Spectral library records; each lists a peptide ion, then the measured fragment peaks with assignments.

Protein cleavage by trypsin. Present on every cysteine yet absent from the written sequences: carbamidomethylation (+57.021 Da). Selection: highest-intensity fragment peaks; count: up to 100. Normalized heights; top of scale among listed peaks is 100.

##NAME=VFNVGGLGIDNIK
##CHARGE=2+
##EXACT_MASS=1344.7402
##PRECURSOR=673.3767
101.07 5
102.06 7
110.07 17
120.08 70 [Imm-F]
129.10 40 [y1-H2O]
130.06 5
130.09 12 [y1-NH3]
136.08 39
141.10 9
143.12 8
147.11 24 [y1]
157.13 9
159.09 13
169.10 10
169.13 10
171.11 5
173.13 12
175.12 20
183.11 7
183.15 13
185.13 7
185.16 12
186.09 5
186.12 29
187.14 6
197.13 9
199.18 8
200.14 6
201.12 37
211.14 12
213.16 11
214.12 15 [internal VGG]
215.14 8
219.15 51 [a2]
221.13 6
223.11 8
226.12 4
226.15 3
227.10 6
227.17 6
228.13 9 [internal GGL]
229.12 17
230.08 5
231.06 7
232.11 12
233.13 6
243.13 5
244.17 15
247.14 34 [b2]
258.14 5
260.20 6 [y2]
261.12 5
262.12 24
270.11 20
285.16 5 [internal GGLG]
288.20 12
316.15 5
316.17 4
344.14 31
358.16 8
361.19 56 [b3]
370.24 5
374.24 16 [y3]
387.16 7
400.18 6 [internal GIDN]
405.18 16
432.16 4
432.26 6
433.17 8
457.23 7
489.27 17 [y4]
513.27 12
526.28 5
574.81 15
599.34 6
602.35 6 [y5]
635.32 7
659.37 36 [y6]
706.35 7
709.37 6
720.40 15
740.39 8
743.42 4
772.45 10 [y7]
775.39 6
790.41 23
813.44 41
829.48 23 [y8]
861.41 6
869.41 5
886.50 100 [y9]
889.48 24
924.42 5
985.57 24 [y10]
989.55 8
1002.56 8
1037.51 6
1082.57 5
1099.61 30 [y11]
1118.60 7
END
Conf.: very high, 99%

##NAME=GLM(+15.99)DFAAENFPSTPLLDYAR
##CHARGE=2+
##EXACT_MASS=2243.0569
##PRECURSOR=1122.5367
120.08 2 [Imm-F]
143.12 1 [a2]
171.11 2 [b2]
175.12 6 [y1]
214.09 3
214.10 2
246.16 3 [y2]
261.13 1
263.07 11
270.14 1
280.10 4
318.15 4 [b3]
331.13 1
369.18 1 [b4-CH4SO]
376.15 2 [internal LM(+15.99)D]
382.14 2
387.17 1
389.18 1
391.16 1 [internal ENF]
409.22 20 [y3]
410.14 6 [internal M(+15.99)DF]
415.16 2 [b4-H2O]
420.19 3
433.17 9 [b4]
433.21 1 [internal FPST]
439.25 1 [internal PLLD]
458.21 1
459.19 2
476.25 1
478.20 3
481.17 3 [internal M(+15.99)DFA]
486.20 2
488.25 1
499.18 1
504.21 2
504.25 1
516.25 3 [b5-CH4SO]
524.25 12 [y4]
532.20 1
534.23 2
535.22 3
549.23 4
552.25 7 [a5]
559.29 1
562.23 3 [b5-H2O]
569.27 2
578.26 1
580.24 7 [b5]
587.28 5 [b6-CH4SO]
605.28 2
606.26 2
614.21 1
623.28 3 [a6]
633.27 4 [b6-H2O]
637.33 5 [y5]
651.28 7 [b6]
654.30 1
656.30 1
674.31 2
682.29 1
710.32 1
720.30 2
738.31 2
750.41 2 [y6]
785.34 2
811.32 1
830.44 1 [y7-NH3]
847.47 45 [y7]
849.34 2
867.36 2
904.49 1
948.51 9 [y8]
963.39 1
964.37 2
981.40 2
1019.55 6
1047.45 2
1064.47 3
1065.45 2
1072.57 2
1093.43 2
1098.59 2
1099.59 2
1110.46 2
1111.45 4
1116.60 100
1128.46 6
1263.67 20
1360.69 3
1377.71 22
1488.74 2
1489.74 2
1506.76 9
1575.77 2 [y14-H2O]
1576.77 3 [y14-NH3]
1593.79 22 [y14]
1647.81 2 [y15-NH3]
1664.82 13 [y15]
1811.90 2 [y16]
1926.92 2 [y17]
END
Conf.: very high, 99%

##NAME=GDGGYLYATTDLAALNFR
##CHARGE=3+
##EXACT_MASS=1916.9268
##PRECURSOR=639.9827
102.06 6
110.07 7
120.08 43 [Imm-F]
127.05 9
129.10 21
130.06 4
130.09 7
136.08 60 [Imm-Y]
143.12 5
145.06 6 [a2]
147.11 12
157.13 12 [internal LA-CO]
159.09 7
173.06 9 [b2]
173.09 5 [internal AT]
175.12 25 [y1]
183.11 7
183.15 6
185.13 11 [internal LA]
185.16 14
187.14 5
199.18 10
201.12 13 [internal DL-CO]
207.11 6 [internal YA-CO]
211.14 3
213.16 7
215.14 7
217.08 5 [internal TD]
227.17 6
228.13 5 [internal LN]
229.12 8 [internal DL]
233.13 8
234.13 6
234.14 14
235.11 7 [internal YA]
241.09 4
244.13 4
249.16 10 [internal YL-CO]
261.12 6
269.09 6 [b4-H2O]
277.12 7
277.15 7 [internal YL]
278.11 12 [internal GGY]
287.10 5 [b4]
289.13 7
300.15 5 [internal DLA]
306.16 9
318.13 5 [internal TTD]
322.19 10 [y2]
330.14 6
336.15 3 [internal YAT]
348.15 8
384.70 4
390.20 5
391.20 9 [internal GGYL]
397.21 8
404.15 8
407.19 5
419.20 8 [y3-NH3]
422.17 7
432.15 8 [b5-H2O]
436.23 40 [y3]
463.22 5
473.26 10
476.25 4
494.26 51
518.22 7
535.25 5 [a6]
536.23 5
545.23 4 [b6-H2O]
549.31 57 [y4]
552.23 5
554.26 6
563.24 6 [b6]
581.29 22
620.29 3
620.35 100 [y5]
649.32 11
668.32 58
669.38 4
691.39 84 [y6]
698.31 6 [a7]
708.30 5 [b7-H2O]
726.31 7 [b7]
760.42 5
767.39 52
779.34 5 [b8-H2O]
804.47 20 [y7]
880.39 3
880.47 18
907.41 6
919.50 21 [y8]
925.43 25
945.51 13
1020.54 9 [y9]
1038.51 25
1114.46 9 [b11]
1121.59 7 [y10]
1151.60 5
1192.63 6 [y11]
END
Conf.: very high, 99%